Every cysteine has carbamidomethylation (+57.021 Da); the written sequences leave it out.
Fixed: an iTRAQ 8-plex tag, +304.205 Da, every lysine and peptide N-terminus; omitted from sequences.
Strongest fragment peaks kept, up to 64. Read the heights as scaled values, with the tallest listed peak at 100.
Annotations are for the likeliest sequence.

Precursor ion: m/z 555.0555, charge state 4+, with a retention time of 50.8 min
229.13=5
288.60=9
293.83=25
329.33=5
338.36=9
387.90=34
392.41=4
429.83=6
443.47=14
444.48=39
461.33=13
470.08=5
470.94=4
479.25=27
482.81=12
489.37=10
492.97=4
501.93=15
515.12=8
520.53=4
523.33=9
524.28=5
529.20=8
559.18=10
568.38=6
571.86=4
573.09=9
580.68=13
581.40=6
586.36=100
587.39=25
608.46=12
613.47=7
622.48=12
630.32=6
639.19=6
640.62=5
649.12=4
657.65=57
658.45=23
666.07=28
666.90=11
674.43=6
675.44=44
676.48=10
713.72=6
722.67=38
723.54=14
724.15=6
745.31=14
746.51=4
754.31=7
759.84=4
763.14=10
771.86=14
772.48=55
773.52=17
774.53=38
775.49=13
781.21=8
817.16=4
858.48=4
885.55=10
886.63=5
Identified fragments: y4 (489.37) | y5 +P (586.36) | y5++ (293.83) | y7 +DA (772.48) | y8 +I (885.55) | y8++ (443.47) | y11++ +STA (573.09) | y12++ +A (608.46) | y13++ +D (666.07) | y14++ +I (722.67) | b1 +S (392.41) | b4 +SPV (675.44) | b5 +V (774.53) | b6++ +I (444.48) | b13++ (781.21) | y5-H2O (568.38) | y15-H2O++ (763.14) | b2-H2O (461.33) | b9-H2O++ (571.86) | b10-H2O++ (622.48) | b2 or y9++ (479.25) | y5 iso1 (587.39) | b4 iso1 (676.48) | y7 iso1 (773.52) | b5 iso1 (775.49) | y8 iso1 (886.63)
Proposed sequence: SSPVVIDASTAIDAPSNLR (0.99)
Mods: only the fixed ones
Molecular formula: C88[13C]7H161N26[15N]O33
Monoisotopic mass: 2216.1955 Da
Mass error: -1.2 ppm
Bonds covered: 11 of 18
Source protein: Fibronectin (Fn1, P04937)
Neutral mass: 2216.193 Da

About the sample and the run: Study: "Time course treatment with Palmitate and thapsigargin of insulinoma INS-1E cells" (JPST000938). Sampled organism(s): Rattus rattus. Experimental condition: material: INS-1E insulinoma cells; strain: INS-1E. For digestion, trypsin was used. Recorded with CID fragmentation (instrument: LTQ Orbitrap Velos). Fragments were measured at unit resolution, so match them within 0.5 m/z.